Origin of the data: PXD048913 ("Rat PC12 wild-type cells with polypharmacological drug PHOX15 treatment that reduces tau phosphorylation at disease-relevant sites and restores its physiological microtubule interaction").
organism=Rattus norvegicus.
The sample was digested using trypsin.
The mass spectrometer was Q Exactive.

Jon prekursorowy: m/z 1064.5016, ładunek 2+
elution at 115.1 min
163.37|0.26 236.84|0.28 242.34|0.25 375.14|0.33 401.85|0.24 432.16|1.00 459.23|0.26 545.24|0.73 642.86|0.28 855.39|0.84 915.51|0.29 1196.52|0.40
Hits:
#1 [Carbamyl]-AMEGIFIKPGADPSTGHDEL [uncertain]
Observed mass: 2126.989 Da
Fragment ions:
  375.14 b3
  432.16 b4
  545.24 b5
  855.39 y8